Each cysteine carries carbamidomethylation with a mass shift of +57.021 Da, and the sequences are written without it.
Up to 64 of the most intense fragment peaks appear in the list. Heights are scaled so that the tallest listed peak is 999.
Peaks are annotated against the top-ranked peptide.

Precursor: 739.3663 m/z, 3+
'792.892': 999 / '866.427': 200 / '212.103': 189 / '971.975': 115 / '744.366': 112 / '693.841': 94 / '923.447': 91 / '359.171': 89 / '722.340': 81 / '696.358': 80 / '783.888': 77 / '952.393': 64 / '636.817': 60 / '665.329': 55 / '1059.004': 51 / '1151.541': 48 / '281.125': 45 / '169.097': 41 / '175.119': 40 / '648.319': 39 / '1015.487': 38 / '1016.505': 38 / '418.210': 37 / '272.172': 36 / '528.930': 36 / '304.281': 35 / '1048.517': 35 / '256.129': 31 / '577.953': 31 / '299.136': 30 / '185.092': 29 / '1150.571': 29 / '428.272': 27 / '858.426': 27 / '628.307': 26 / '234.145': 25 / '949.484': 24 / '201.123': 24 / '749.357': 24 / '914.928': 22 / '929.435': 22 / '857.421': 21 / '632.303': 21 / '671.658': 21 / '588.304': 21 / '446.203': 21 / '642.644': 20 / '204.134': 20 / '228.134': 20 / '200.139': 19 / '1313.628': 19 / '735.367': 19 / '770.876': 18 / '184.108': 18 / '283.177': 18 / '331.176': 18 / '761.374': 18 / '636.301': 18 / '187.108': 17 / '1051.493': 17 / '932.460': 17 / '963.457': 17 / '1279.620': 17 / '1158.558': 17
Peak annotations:
169.10 b2-H2O
175.12 y1
184.11 int. PN-CO
185.09 int. SP
187.11 b2
212.10 int. PN
256.13 b3-H2O
272.17 y2
281.13 int. SPN-H2O
299.14 int. SPN
359.17 int. PNF
428.27 y3
446.20 int. SPNF
628.31 y11-NH3(2+)
632.30 b6
636.82 y11(2+)
648.32 y18(3+)
665.33 y12(2+)
693.84 y13(2+)
735.37 y14-H2O(2+)
744.37 y14(2+)
783.89 y15-H2O(2+)
792.89 y15(2+)
857.42 y16-H2O(2+)
866.43 y16(2+)
914.93 y17-NH3(2+)
923.45 y17(2+)
932.46 y8-NH3
949.48 y8
963.46 y18-NH3(2+)
971.98 y18(2+)
1015.49 y19(2+)
1059.00 y20(2+)
1158.56 y10-NH3
Call: VSSPNFPTGGPPEASFSERPR
Assignment confidence: firm
Modified residues: none
Mass error: +5.1 ppm
Share of listed intensity explained: 75%
Bond coverage: 14 of 20
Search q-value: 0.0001
Organism: Toxoplasma gondii
Observed mass: 2215.077 Da

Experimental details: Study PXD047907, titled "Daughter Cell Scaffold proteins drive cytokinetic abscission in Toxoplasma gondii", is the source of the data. The origin of the sample is Toxoplasma gondii GT1. The study characterises Daughter Cell Scaffold proteins (DCS1, DCS2, PP2A-B2/DCS3) needed for cytokinetic abscission in Toxoplasma gondii tachyzoites. HA-tagged auxin-degradable strains and the parental Tir1 strain were used in anti-HA co-immunoprecipitations, with input and bound fractions analysed by mass spectrometry to find interacting partners. Conditions of this sample: material: tachyzoites. Proteins were digested with trypsin. Measurements were performed with Q Exactive as the instrument.